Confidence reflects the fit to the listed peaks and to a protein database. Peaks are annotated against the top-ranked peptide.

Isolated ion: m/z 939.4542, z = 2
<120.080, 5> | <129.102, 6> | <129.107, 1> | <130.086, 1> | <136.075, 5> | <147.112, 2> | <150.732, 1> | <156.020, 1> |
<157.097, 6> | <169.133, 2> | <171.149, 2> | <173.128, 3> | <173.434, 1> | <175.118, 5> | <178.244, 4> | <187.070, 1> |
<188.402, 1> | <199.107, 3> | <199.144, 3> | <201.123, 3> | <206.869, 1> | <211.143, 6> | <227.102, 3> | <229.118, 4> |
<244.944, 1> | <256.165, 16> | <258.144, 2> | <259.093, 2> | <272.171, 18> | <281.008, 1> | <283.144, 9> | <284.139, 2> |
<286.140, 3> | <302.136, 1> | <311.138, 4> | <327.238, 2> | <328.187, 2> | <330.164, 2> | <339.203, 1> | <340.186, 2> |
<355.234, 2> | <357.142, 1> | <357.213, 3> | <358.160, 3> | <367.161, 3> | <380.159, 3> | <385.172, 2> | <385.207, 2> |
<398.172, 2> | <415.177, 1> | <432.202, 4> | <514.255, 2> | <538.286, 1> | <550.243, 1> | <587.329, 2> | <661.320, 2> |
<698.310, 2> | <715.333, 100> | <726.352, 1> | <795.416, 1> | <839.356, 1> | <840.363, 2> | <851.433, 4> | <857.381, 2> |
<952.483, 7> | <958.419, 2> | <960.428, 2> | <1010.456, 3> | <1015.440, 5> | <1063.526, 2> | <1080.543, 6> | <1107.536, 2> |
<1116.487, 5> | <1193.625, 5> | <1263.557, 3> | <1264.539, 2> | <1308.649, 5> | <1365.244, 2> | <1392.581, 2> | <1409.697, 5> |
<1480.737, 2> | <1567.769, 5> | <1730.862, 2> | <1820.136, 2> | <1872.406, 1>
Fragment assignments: [(175.118, "y1 +R"), (587.329, "y5"), (851.433, "y7 +TY"), (952.483, "y8 +T"), (1080.543, "y9 +Q"), (1193.625, "y10 +L"), (1308.649, "y11 +D"), (1409.697, "y12 +T"), (1480.737, "y13 +A"), (1567.769, "y14 +S"), (311.138, "b2 +YF"), (398.172, "b3 +S"), (380.159, "b3-H2O"), (283.144, "a2"), (330.164, "int TDL"), (120.080, "imm F"), (136.075, "imm Y")]
Best hit: YFSATDLQTTYNNLAR - 99%
PTMs: none; Bond coverage: 10 of 15; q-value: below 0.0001; Measured neutral mass: 1876.894 Da

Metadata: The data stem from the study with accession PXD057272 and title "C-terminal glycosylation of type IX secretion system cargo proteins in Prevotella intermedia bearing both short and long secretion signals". The sample is from Prevotella intermedia ATCC 25611 = DSM 20706. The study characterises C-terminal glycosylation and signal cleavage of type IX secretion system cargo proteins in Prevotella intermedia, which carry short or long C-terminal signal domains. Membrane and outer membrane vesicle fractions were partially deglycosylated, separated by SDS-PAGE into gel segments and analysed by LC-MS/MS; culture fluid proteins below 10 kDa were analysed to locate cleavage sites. Experimental condition: strain: ATCC 25611; medium: brain-heart infusion and tryptic soy broth with hemin, vitamin K and cysteine; time: 24 h growth. The proteins had been digested by trypsin. MS used: Orbitrap Fusion Lumos.